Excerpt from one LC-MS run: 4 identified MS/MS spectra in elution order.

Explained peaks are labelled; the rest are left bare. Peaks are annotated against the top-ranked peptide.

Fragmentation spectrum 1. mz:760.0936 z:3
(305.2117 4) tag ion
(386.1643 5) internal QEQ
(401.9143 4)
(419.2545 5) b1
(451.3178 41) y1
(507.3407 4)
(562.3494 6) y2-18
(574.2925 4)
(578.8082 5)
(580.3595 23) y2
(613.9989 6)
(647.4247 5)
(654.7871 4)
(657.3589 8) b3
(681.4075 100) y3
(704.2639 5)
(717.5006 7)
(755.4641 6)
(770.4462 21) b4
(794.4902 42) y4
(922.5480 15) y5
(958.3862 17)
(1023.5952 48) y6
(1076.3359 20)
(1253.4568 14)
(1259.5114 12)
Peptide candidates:
1. [+304.2071]-NHTLQEQVTQLTEK[+304.2071] at M+1 | 0.95

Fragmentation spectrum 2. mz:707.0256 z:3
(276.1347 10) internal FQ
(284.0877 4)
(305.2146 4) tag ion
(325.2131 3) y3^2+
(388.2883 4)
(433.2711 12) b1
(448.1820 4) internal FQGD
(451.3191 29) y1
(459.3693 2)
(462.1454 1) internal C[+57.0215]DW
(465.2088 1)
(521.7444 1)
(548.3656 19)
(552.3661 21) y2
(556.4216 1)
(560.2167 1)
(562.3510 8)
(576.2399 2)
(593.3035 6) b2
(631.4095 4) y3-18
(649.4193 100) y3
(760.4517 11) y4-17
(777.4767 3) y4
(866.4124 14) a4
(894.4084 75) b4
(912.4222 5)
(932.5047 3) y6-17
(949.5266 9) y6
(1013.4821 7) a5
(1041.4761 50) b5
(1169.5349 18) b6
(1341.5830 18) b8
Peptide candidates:
1. [+304.2071]-QC[+57.0215]DWFQGDQPTK[+304.2071] at M+1 | 0.99

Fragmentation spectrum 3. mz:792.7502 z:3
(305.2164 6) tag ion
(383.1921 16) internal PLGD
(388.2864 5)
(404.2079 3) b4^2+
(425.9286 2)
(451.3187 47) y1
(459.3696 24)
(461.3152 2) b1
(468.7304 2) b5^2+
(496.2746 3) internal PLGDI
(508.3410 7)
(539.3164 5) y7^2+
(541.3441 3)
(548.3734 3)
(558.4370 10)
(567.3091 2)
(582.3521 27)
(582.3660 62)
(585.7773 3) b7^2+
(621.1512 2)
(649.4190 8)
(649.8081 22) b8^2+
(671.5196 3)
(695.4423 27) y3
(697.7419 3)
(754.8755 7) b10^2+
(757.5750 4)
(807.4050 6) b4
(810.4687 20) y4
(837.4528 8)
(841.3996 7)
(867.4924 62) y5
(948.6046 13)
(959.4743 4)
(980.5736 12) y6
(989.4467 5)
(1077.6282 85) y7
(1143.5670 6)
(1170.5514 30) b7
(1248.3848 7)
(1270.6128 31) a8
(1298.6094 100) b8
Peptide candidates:
1. [+304.2071]-RAC[+57.0215]DESFQPLGDIMK[+304.2071] at M+1 | 0.99

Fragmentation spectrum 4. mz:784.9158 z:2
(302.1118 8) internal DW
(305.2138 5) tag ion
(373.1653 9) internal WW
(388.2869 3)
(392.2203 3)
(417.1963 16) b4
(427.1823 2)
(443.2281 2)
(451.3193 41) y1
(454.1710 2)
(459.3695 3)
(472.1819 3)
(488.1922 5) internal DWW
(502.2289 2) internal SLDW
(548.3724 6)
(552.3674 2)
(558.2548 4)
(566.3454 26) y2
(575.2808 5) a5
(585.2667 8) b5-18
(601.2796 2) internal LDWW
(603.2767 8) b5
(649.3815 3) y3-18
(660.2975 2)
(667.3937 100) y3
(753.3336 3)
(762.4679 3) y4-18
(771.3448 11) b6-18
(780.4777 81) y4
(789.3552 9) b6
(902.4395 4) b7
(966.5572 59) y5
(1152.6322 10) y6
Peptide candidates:
1. TSLDWWITDK[+304.2071] | 0.99
Precursor mass error: -2.3 ppm

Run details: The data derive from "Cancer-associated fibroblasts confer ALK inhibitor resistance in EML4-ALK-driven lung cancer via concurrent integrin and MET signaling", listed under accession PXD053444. The sample derives from Homo sapiens. Conditions of this sample: run type: fraction series; extract: whole proteome (no phospho-enrichment); tmt channels: vehicle (DMSO) or ALK inhibitor (AL1), monoculture or coculture with fibroblasts, 4 replicates each; fraction: 14. The enzyme used for digestion was trypsin. MS instrument: Q Exactive.